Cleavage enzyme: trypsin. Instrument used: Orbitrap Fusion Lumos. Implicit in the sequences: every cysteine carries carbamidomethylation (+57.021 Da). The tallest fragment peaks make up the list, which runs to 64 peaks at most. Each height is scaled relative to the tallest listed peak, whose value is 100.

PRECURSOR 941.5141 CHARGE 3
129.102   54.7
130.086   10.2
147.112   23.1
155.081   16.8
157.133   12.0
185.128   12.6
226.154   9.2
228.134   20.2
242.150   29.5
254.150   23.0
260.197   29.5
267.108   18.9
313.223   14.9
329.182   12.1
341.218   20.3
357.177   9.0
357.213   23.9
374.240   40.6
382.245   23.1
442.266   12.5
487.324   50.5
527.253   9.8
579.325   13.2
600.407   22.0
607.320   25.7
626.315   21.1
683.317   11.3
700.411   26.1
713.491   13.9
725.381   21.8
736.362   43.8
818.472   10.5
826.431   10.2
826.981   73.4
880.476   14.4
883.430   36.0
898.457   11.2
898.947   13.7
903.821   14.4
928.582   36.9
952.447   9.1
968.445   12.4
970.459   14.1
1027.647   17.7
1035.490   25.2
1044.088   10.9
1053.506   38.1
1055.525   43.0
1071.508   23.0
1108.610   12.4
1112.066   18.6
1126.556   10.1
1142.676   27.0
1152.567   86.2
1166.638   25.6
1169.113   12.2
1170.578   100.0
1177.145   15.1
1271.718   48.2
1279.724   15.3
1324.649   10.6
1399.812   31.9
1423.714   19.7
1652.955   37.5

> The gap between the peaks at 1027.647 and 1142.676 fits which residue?
Delta = 115.029; match: aspartate (D) (residue mass 115.027).

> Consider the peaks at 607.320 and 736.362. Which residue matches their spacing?
Gap: 129.042 | Match: glutamate (E) | Residue mass: 129.043

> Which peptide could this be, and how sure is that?
#1 IAGVEHEFSTVPGVKEDVTNIILNLK: near certain

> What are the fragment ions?
129.102,y1-H2O
130.086,y1-NH3
147.112,y1
155.081,int. PG
157.133,a2
185.128,b2
228.134,int. NI
242.150,b3
254.150,int. VPG
260.197,y2
267.108,int. EH
313.223,a4
329.182,int. TNI
341.218,b4
357.177,int. AGVE
357.213,y3-NH3
374.240,y3
382.245,int. PGVK
442.266,int. TNII
487.324,y4
527.253,b10-H2O(2+)
579.325,a6
600.407,y5
607.320,b6
626.315,int. PGVKED
700.411,y12(2+)
713.491,y6
736.362,b7
818.472,y15-NH3(2+)
826.981,y15(2+)
883.430,b8
903.821,y25(3+)
928.582,y8
952.447,b9-H2O
970.459,b9
1027.647,y9
1044.088,y19(2+)
1053.506,b10-H2O
1055.525,b20(2+)
1071.508,b10
1108.610,y20(2+)
1112.066,b21(2+)
1142.676,y10
1152.567,b11-H2O
1170.578,b11
1177.145,y21(2+)
1271.718,y11
1324.649,b13
1399.812,y12
1423.714,b14
1652.955,y15